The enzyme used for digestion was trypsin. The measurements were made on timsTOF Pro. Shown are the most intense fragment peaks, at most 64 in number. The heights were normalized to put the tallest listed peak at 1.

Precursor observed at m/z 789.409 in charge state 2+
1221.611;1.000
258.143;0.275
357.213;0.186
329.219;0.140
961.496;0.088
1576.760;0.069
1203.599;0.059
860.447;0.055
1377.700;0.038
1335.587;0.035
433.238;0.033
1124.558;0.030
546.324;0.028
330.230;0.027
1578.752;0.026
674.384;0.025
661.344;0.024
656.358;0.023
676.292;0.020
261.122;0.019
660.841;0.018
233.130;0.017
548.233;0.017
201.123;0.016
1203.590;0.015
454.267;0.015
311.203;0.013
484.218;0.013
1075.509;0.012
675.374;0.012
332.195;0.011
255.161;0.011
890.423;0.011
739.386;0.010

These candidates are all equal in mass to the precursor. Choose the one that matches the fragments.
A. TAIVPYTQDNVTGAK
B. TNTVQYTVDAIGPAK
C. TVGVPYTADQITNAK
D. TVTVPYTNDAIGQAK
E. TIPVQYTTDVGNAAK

Answer: C (TVGVPYTADQITNAK). Count of matched b and y ions: 0 for A, 0 for B, 14 for C, 3 for D and 0 for E.

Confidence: firm
Fragment assignments: b2 201.12; internal PY-CO 233.13; b3 258.14; internal PY 261.12; a4 329.22; y3 332.20; b4 357.21; y4 433.24; b5 454.27; y5 546.32; internal PYTAD 548.23; y12++ 660.84; y12++ 13C 661.34; y6 674.38; internal PYTADQ 676.29; y8 860.45; y9 961.50; y10 1124.56; y11-H2O 1203.60; y11 1221.61; y13 1377.70